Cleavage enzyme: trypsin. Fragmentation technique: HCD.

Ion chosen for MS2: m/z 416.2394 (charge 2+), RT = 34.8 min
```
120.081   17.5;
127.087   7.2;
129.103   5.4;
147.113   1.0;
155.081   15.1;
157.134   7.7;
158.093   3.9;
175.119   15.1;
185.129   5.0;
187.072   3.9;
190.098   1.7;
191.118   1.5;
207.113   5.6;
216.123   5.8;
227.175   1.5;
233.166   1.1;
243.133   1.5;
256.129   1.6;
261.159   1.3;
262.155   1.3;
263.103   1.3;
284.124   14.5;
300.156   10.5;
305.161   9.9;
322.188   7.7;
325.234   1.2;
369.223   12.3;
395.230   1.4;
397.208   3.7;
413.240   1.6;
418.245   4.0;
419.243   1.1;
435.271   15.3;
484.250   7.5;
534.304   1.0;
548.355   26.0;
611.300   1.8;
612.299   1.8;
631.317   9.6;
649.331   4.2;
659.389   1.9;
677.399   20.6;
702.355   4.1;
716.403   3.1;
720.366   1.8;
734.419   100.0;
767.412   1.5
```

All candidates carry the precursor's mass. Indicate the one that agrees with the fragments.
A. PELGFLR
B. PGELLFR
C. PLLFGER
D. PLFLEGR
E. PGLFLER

B

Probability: 0.99
Identified fragments:
- 120.081: imm F
- 127.087: a2
- 155.081: b2
- 158.093: y1-NH3
- 175.119: y1
- 187.072: internal-GE
- 227.175: internal-LL
- 233.166: internal-LF-CO
- 243.133: internal-EL
- 256.129: a3
- 261.159: internal-LF
- 284.124: b3
- 300.156: internal-GEL
- 305.161: y2-NH3
- 322.188: y2
- 397.208: b4
- 413.240: internal-GELL
- 418.245: y3-NH3
- 435.271: y3
- 548.355: y4
- 659.389: y5-H2O
- 677.399: y5
- 716.403: y6-H2O
- 734.419: y6